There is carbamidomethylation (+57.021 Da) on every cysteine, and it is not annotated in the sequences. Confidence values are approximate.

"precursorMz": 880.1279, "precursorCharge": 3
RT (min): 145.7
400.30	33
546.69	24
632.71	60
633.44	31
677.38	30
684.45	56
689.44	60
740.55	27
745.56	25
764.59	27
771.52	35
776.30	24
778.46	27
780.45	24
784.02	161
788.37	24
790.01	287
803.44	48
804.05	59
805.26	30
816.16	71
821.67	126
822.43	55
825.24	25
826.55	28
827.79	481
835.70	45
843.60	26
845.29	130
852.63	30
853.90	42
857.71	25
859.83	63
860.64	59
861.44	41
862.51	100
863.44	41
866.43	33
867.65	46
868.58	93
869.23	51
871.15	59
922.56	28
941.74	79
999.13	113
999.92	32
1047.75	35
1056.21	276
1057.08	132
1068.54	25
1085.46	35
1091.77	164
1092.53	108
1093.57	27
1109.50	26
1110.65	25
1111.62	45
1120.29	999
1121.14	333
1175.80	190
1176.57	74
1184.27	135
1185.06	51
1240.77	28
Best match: SALQGANDYIDILGDGTIHPVDLIK
Certainty: 99%
Next best: none found
Calculated monoisotopic mass: 2637.3650 Da
Precursor mass error: -1.2 ppm
Neutral mass: 2637.362 Da
What each peak is: {"400.30": "b(4)", "684.45": "y(6)", "689.44": "y(13)²⁺", "790.01": "y(22)³⁺", "821.67": "y(7) or y(23)-H2O³⁺", "827.79": "y(23)³⁺", "845.29": "y(24)-H2O³⁺", "941.74": "y(17)²⁺", "999.13": "y(18)²⁺", "1056.21": "y(19)²⁺", "1091.77": "y(20)²⁺", "1120.29": "y(21)²⁺", "1184.27": "y(22)²⁺", "1240.77": "y(23)²⁺"}

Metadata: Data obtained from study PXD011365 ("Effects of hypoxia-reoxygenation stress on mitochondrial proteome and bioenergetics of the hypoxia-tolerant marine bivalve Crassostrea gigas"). The sample analysed here came from Magallana gigas. The proteins were cleaved with trypsin. MS/MS fragmentation: CID. Low-resolution MS/MS; allow 0.5 m/z on fragment masses.